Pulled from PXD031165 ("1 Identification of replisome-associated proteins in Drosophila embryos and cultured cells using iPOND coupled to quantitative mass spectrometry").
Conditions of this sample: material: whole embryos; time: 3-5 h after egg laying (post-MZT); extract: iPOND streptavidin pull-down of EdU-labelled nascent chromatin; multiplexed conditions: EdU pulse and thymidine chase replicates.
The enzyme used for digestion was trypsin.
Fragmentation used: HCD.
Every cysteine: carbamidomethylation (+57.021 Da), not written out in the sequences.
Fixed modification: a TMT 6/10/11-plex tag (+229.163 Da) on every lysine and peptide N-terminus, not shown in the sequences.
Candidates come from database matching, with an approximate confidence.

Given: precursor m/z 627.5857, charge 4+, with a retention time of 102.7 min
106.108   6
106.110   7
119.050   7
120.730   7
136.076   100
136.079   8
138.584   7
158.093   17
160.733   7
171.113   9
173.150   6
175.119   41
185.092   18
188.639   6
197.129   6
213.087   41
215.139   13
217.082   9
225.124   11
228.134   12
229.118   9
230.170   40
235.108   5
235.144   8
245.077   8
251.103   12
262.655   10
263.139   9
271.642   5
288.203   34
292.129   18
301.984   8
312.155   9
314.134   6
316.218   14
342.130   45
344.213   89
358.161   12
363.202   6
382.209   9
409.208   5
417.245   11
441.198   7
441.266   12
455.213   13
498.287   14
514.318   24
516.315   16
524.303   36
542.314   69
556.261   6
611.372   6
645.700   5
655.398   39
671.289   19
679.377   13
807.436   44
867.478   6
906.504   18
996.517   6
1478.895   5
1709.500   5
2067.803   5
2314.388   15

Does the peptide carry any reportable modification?
The answer is no.

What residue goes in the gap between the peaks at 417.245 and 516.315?
The difference is 99.070, which corresponds to valine (V), residue mass 99.068.

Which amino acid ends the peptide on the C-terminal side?
Arginine, written R.

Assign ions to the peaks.
Y immonium = 136.076, y1-NH3 = 158.093, y1 = 175.119, int. PD-CO = 185.092, int. TI-H2O = 197.129, int. PD = 213.087, int. TI = 215.139, int. TD = 217.082, int. VGA = 228.134, int. VE = 229.118, tag ion = 230.170, int. AY = 235.108, int. YV-CO = 235.144, int. DE = 245.077, int. YV = 263.139, y2 = 288.203, int. GAY = 292.129, a1 = 316.218, int. PDE = 342.130, b1 = 344.213, int. DEL = 358.161, y3 = 417.245, b2 = 441.266, int. IPDE = 455.213, a3 = 514.318, y4 = 516.315, b3-H2O = 524.303, b3 = 542.314, int. PDELT = 556.261, b4 = 655.398, int. PDELTD = 671.289, y5 = 679.377, y7 = 807.436, b6 = 867.478, y8 = 906.504, b7 = 996.517

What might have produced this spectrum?
NPTIPDELTDYIVGAYVELR (99%)

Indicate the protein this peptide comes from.
DNA replication licensing factor Mcm7 (Mcm7, Q9XYU0), residues 570 to 589.

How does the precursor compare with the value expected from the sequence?
Theoretical m/z = 627.5862, thus error = -0.8 ppm.

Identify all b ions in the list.
b1, b2, b3, b4, b6 and b7.

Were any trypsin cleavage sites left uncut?
No, none.